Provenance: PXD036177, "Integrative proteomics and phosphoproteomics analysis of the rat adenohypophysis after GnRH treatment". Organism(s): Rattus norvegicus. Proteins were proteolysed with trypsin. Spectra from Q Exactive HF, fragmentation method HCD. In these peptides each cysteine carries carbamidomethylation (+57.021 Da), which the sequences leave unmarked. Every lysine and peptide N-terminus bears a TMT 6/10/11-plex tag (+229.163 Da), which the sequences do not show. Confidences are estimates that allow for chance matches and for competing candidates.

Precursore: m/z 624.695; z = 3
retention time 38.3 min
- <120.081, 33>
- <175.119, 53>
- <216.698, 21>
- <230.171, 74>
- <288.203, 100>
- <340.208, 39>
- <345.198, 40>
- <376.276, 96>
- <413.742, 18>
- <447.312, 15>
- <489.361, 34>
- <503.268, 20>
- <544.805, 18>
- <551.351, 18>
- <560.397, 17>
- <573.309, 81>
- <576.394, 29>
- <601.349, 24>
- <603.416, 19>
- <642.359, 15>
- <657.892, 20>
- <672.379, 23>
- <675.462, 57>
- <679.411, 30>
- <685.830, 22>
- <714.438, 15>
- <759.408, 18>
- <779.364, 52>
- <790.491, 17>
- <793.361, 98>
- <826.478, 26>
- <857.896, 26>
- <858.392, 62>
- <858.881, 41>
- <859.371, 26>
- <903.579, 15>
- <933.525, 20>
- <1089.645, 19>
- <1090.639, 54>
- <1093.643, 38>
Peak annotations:
* 120.08 = immonium F
* 230.17 = tag ion
* 340.21 = b4 2+
* 376.28 = y1
* 413.74 = b5 2+
* 489.36 = y2
* 551.35 = b3
* 679.41 = b4
* 714.44 = y4-NH3
* 826.48 = b5
* 933.53 = y6
Putative peptide: HLAQFISDQNIK
Certainty: confident
Lower-ranked matches: nothing close
Modifications: only the fixed ones | Share of listed intensity explained: 28% | Bond coverage: 6 of 11 | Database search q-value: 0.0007 | From protein: 6-phosphofructo-2-kinase/fructose-2,6-bisphosphatase 4 (Pfkfb4, P25114) | Protein's organism: Rattus norvegicus | Observed mass: 1871.063 Da
Likely also present: DLDVSIK (2+), giving b3 573.31, y3 576.39, b4 672.38, y4 675.46, b5 759.41, y5 790.49